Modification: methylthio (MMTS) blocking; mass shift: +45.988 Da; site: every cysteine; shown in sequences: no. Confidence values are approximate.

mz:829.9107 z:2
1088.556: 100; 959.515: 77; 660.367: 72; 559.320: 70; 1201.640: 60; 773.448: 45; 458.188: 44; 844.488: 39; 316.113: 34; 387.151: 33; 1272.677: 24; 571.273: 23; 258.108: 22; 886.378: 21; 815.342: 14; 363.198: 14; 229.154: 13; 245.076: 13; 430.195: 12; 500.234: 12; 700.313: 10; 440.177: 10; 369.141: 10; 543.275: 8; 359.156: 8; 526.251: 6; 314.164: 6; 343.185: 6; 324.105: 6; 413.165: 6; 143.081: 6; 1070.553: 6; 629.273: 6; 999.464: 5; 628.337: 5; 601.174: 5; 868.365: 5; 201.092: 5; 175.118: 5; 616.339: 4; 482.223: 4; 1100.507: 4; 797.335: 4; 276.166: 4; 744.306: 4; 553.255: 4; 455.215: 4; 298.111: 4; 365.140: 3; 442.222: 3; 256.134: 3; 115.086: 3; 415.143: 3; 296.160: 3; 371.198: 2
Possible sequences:
1. AADEALEDAITPVSTR (0.90)
Calculated mass: 1657.8159 Da | Bonds covered: 13 of 15 | Organism: Heligmosomoides polygyrus | Order not fixed by the main ion series: P12-V13
Ions assigned: 1088.556 y10, 959.515 y9, 660.367 y6, 559.320 y5, 1201.640 y11, 773.448 y7, 458.188 b5, 844.488 y8, 316.113 internal-ADE, 387.151 b4, 1272.677 y12, 571.273 b6, 258.108 b3, 886.378 b9, 815.342 b8, 363.198 y3, 245.076 internal-DE, 430.195 a5, 700.313 b7, 440.177 b5-H2O, 369.141 b4-H2O, 543.275 a6, 359.156 a4, 143.081 b2, 1070.553 y10-H2O, 999.464 b10, 868.365 b9-H2O, 175.118 y1, 1100.507 b11, 797.335 b8-H2O, 276.166 y2, 115.086 a2

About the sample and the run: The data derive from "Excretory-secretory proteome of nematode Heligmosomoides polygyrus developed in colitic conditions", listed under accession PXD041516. The sample derives from Heligmosomoides polygyrus bakeri. The sample: material: excretory-secretory products; time: L4 stage (6 days post infection). The protease used was trypsin. Run on LTQ Orbitrap Elite.